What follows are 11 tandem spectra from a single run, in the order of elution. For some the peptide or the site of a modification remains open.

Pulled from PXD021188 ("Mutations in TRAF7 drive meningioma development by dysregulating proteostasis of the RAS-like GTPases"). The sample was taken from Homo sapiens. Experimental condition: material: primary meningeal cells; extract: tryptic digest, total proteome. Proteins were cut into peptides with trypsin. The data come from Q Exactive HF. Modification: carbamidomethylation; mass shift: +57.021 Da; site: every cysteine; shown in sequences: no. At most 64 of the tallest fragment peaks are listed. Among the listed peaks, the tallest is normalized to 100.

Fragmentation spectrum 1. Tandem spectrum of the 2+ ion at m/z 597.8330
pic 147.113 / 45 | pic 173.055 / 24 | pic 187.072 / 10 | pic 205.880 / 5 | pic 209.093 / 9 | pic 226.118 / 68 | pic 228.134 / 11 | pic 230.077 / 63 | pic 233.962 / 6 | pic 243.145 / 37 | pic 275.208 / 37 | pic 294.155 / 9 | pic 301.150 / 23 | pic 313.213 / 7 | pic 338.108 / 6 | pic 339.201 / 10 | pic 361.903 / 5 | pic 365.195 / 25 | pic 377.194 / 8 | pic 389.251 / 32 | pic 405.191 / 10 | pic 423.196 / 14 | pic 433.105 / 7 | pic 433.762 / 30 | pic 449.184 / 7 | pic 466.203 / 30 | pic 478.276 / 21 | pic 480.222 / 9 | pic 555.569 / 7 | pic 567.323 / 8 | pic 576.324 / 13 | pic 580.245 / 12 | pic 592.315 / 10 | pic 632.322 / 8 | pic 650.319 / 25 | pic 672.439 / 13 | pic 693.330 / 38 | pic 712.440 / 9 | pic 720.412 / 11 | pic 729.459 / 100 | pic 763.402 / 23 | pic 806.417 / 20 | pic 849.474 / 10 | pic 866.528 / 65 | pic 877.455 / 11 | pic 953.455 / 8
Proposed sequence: unassigned
Precursor neutral mass: 1193.651 Da

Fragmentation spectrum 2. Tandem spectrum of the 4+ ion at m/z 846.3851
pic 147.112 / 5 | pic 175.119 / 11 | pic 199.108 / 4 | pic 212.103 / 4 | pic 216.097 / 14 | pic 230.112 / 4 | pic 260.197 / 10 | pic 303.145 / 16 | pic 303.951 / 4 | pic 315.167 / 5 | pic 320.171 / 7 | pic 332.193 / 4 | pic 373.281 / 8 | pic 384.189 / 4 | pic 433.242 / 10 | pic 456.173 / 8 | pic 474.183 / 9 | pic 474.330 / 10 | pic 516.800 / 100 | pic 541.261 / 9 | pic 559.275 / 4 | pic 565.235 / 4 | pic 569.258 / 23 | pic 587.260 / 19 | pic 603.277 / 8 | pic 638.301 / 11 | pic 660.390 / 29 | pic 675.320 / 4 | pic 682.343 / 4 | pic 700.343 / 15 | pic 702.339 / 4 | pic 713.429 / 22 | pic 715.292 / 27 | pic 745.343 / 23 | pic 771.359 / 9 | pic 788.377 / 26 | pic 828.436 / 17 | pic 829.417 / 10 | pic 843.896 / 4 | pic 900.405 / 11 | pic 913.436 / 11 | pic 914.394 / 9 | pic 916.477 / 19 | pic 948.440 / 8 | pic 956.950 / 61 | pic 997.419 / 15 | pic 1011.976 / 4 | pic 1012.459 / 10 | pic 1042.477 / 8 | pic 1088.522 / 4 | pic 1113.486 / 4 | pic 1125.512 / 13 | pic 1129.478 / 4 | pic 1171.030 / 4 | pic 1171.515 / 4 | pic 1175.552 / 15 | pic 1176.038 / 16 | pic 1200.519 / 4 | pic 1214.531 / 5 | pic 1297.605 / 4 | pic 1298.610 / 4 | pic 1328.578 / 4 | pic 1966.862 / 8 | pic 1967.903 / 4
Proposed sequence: no peptide assigned
Precursor neutral mass: 3381.511 Da

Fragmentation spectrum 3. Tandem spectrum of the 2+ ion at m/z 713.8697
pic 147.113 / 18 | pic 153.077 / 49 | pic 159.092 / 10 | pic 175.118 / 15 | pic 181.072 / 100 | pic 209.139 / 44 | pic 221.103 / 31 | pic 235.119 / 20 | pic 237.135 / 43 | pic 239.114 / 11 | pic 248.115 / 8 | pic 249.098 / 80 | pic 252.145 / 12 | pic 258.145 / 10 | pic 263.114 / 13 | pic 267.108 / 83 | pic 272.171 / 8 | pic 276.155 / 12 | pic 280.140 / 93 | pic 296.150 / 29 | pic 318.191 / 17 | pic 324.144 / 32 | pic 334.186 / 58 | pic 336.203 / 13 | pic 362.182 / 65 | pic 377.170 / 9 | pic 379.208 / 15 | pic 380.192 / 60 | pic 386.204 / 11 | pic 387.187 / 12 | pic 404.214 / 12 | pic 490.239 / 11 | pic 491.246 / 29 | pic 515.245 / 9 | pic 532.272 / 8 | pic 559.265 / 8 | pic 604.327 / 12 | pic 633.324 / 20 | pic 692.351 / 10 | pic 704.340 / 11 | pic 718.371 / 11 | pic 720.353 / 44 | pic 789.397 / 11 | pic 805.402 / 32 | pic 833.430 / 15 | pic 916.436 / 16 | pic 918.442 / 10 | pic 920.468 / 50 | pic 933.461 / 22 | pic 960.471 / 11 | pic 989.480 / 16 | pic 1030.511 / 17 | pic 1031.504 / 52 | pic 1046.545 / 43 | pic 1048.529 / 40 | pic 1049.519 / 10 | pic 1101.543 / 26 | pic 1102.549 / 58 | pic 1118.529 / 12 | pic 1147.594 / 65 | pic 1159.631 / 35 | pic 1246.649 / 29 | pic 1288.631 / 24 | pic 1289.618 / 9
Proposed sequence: no reliable match
Precursor neutral mass: 1425.725 Da

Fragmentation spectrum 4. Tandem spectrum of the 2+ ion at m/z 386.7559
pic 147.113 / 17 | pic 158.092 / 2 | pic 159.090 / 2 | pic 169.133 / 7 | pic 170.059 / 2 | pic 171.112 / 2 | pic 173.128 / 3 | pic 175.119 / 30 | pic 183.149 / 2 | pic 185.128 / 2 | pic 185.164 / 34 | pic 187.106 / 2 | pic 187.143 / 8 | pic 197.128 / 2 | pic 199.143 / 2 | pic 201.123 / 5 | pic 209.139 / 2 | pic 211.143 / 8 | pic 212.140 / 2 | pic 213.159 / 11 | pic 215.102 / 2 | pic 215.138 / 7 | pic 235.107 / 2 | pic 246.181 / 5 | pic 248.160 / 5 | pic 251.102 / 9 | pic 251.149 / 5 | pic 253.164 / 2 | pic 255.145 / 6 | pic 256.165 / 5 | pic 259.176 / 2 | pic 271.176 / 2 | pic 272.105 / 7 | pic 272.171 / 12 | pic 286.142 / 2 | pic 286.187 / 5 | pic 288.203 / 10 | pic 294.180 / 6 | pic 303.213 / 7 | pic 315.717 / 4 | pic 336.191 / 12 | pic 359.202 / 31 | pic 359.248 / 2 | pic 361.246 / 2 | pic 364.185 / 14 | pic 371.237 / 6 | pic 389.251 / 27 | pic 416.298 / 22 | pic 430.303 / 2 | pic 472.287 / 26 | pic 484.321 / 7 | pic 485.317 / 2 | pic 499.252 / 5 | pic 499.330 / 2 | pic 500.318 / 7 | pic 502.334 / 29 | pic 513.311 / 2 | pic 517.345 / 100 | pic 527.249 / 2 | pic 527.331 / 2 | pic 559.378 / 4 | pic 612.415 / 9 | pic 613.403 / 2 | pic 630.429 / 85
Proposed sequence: AIATLKR
How sure: 55%
Also possible: none in contention
Precursor neutral mass: 771.497 Da
Marked peaks: 158.09 = y1-17 | 175.12 = y1 | 185.13 = b2 | 256.17 = b3 | 259.18 = y4^2 | 286.19 = y2-17 | 303.21 = y2 | 416.30 = y3 | 499.33 = y4-18 | 500.32 = y4-17 | 517.35 = y4

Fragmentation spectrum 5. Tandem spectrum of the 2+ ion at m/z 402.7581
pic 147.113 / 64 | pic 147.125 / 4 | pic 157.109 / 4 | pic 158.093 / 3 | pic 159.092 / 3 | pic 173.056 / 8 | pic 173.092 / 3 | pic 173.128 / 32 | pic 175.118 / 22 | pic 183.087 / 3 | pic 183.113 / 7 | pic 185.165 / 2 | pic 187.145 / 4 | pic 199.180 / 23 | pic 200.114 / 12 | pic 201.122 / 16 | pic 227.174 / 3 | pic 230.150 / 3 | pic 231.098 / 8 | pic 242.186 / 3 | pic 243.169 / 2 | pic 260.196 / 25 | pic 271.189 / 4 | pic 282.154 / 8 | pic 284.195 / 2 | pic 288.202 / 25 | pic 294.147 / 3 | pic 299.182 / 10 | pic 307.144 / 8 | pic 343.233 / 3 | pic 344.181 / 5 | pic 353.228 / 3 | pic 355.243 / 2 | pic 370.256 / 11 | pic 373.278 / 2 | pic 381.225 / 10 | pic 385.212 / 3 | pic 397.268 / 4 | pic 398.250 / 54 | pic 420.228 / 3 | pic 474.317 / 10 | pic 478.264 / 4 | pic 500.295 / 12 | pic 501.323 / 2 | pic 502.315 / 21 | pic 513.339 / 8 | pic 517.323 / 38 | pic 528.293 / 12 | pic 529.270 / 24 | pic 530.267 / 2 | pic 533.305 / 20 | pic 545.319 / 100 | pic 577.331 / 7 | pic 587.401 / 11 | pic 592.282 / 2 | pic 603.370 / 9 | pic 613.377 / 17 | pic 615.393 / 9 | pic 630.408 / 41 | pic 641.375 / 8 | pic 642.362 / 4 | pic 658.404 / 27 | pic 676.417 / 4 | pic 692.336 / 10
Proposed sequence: unassigned
Precursor neutral mass: 803.502 Da

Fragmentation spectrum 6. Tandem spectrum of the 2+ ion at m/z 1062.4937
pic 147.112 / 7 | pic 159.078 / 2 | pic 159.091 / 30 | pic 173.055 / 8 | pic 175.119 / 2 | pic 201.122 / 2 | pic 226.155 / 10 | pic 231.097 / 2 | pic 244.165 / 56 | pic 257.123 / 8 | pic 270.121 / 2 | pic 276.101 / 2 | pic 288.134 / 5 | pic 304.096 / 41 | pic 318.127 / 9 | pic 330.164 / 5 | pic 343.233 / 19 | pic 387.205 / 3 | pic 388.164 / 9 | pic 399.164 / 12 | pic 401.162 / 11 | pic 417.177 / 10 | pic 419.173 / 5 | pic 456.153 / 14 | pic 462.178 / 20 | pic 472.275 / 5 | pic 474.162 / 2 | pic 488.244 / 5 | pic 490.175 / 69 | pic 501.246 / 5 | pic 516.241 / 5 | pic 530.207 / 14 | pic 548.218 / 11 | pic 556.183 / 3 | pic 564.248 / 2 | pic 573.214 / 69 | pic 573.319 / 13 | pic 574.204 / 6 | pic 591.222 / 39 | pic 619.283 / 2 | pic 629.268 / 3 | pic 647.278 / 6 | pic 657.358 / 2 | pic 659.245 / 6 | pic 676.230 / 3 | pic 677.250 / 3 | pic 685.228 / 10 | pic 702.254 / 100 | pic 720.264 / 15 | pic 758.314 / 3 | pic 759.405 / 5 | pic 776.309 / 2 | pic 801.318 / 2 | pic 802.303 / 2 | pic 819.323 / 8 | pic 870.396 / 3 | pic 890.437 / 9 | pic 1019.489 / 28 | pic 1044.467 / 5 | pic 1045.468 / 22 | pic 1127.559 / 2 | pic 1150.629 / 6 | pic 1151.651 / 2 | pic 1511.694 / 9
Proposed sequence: unidentified
Precursor neutral mass: 2122.973 Da

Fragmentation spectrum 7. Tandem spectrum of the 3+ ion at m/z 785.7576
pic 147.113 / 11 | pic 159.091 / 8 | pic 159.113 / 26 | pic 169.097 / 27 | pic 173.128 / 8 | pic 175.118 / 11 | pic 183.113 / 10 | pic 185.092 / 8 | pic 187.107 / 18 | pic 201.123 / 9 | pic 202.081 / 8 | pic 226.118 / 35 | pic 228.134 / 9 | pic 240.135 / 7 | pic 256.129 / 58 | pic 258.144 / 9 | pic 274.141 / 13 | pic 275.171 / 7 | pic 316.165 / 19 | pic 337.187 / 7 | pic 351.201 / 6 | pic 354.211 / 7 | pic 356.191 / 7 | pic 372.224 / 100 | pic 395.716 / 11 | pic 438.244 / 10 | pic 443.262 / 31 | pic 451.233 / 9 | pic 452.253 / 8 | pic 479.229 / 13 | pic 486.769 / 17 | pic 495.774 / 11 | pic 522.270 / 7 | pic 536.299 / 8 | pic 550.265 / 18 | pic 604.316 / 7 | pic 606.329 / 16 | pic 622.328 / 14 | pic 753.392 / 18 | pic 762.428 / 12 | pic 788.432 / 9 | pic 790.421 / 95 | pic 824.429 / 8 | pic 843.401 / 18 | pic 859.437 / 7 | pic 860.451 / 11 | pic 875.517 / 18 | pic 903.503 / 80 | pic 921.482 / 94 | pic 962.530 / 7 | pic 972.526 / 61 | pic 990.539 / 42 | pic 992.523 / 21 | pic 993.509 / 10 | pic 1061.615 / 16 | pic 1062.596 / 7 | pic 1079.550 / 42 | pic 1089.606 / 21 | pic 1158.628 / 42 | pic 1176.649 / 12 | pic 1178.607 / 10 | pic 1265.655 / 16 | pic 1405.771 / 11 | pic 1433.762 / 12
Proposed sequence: unassigned
Precursor neutral mass: 2354.251 Da

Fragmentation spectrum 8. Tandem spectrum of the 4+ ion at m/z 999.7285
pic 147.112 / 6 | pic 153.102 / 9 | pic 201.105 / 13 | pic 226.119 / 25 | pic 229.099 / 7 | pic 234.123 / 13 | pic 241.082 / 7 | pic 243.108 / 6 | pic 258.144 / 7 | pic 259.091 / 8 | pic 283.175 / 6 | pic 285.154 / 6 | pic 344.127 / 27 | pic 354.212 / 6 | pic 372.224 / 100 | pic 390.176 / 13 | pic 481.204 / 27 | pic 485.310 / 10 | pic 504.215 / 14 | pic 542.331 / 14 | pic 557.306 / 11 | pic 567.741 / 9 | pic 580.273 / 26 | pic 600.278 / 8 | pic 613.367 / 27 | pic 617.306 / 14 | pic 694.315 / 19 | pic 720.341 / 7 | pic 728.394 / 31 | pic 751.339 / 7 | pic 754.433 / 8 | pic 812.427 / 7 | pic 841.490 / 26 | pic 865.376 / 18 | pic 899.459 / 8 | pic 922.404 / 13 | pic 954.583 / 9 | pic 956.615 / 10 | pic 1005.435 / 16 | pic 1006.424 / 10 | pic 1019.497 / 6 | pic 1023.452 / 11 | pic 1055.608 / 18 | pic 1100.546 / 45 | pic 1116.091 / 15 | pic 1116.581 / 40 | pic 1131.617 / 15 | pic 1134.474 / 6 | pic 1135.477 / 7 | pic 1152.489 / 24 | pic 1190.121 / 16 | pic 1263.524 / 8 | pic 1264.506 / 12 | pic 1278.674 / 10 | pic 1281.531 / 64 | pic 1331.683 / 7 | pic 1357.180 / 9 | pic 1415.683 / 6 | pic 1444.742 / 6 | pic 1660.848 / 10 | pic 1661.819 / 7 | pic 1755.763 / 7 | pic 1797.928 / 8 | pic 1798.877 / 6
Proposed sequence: unassigned
Precursor neutral mass: 3994.885 Da

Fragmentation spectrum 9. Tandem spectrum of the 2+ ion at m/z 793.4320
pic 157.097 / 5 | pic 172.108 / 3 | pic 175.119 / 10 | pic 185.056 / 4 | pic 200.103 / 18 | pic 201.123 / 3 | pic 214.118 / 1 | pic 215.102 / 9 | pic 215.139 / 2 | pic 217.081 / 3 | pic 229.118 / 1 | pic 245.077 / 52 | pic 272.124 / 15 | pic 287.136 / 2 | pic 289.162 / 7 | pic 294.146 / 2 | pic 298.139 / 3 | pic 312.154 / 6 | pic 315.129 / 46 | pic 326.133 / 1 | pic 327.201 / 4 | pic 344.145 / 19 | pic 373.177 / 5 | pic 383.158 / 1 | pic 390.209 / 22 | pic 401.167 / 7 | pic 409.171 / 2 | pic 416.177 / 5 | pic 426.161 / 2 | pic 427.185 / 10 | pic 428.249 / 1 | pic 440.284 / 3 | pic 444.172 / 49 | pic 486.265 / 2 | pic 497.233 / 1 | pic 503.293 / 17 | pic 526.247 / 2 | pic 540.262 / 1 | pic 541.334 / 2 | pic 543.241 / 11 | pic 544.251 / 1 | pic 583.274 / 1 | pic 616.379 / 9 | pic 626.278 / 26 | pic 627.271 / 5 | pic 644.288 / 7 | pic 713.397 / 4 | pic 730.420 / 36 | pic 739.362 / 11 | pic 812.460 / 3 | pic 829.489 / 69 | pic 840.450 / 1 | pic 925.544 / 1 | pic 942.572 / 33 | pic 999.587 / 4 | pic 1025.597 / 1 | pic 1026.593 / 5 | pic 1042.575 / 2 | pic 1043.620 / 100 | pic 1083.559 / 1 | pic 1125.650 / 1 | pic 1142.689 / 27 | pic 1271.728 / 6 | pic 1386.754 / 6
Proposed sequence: not identified
Precursor neutral mass: 1584.849 Da

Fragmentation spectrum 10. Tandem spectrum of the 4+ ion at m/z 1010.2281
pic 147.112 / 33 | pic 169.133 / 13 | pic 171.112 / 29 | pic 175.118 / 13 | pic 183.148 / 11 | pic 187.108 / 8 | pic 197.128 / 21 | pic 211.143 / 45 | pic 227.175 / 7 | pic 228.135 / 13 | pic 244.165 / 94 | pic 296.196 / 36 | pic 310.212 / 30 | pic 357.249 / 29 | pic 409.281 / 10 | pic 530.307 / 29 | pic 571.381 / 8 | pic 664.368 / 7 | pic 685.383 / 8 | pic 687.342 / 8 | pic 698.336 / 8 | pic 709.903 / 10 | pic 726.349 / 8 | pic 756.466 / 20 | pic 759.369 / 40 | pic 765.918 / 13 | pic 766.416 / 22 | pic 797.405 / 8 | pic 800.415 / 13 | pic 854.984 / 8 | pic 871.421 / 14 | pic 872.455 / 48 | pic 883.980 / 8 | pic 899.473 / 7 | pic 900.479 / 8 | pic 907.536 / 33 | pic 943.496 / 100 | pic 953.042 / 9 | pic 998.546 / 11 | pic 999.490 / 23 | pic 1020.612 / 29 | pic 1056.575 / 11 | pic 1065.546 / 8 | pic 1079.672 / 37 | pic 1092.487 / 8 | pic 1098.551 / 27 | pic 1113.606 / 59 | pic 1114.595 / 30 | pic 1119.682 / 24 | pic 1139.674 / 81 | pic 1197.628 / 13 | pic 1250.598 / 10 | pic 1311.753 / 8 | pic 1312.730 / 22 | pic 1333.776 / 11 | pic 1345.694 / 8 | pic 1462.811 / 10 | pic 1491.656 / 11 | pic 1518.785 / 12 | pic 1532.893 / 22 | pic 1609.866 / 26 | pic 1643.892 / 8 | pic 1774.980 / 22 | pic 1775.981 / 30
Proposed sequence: not identified
Precursor neutral mass: 4036.883 Da

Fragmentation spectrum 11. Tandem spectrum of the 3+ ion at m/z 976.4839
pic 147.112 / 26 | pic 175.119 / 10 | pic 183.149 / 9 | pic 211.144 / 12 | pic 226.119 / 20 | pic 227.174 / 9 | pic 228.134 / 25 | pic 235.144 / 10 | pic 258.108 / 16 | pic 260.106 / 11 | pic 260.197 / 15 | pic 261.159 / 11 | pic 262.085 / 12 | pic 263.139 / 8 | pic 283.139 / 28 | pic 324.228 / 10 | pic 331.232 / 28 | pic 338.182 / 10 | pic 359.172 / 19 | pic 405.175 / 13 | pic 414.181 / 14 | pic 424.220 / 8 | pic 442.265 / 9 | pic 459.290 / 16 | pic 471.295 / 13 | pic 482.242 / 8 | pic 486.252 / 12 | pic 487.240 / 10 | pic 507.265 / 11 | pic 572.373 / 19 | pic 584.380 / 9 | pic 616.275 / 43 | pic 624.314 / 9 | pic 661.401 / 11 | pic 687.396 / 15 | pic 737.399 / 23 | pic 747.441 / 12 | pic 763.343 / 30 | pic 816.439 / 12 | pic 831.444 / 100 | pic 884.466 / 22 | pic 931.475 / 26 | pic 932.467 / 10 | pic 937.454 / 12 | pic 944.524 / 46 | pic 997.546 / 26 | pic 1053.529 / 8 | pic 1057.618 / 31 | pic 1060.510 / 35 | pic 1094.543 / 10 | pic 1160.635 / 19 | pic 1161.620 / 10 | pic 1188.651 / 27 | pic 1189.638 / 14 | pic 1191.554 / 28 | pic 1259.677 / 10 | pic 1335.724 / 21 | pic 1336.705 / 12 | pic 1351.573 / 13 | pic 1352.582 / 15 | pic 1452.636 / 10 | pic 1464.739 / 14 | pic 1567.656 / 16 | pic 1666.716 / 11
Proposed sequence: none found
Precursor neutral mass: 2926.430 Da